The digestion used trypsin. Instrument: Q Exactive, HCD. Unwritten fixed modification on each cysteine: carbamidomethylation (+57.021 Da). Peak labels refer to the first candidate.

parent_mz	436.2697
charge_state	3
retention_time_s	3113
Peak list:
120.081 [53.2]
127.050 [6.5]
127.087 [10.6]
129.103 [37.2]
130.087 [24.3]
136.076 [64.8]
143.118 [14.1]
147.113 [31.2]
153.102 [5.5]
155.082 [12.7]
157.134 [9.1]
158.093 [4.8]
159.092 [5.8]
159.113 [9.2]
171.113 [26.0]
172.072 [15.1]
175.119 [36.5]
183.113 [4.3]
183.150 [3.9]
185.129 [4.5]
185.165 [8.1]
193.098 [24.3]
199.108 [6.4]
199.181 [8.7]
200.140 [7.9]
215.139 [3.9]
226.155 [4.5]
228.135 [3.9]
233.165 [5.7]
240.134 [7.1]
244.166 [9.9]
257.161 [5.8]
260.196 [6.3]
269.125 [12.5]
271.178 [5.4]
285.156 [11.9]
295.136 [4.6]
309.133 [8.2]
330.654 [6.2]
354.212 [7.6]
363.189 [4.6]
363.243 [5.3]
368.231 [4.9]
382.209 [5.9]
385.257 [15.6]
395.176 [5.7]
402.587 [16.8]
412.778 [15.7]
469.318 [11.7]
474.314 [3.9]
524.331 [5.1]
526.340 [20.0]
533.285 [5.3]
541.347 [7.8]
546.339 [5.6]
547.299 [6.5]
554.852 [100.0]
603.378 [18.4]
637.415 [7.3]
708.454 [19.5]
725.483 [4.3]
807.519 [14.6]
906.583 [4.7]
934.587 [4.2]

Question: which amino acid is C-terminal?
R = arginine.

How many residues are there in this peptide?
It contains 12 residues.

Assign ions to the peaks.
175.119 is y1; 385.257 is y3; 271.178 is y4++; 725.483 is y6; 363.243 is y6++; 412.778 is y7++; 469.318 is y8++; 526.340 is y9++; 554.852 is y10++; 603.378 is y11++; 402.587 is y11+++; 199.108 is b2; 158.093 is y1-NH3; 368.231 is y3-NH3; 524.331 is y4-NH3; 637.415 is y5-NH3; 708.454 is y6-NH3; 807.519 is y7-NH3; 546.339 is y10-NH3++; 171.113 is a2; 228.135 is a3; 269.125 is internal-PGN; 285.156 is internal-GNI; 382.209 is internal-PGNI

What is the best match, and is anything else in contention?
TPGNIVAIRPLR
Match confidence: 99%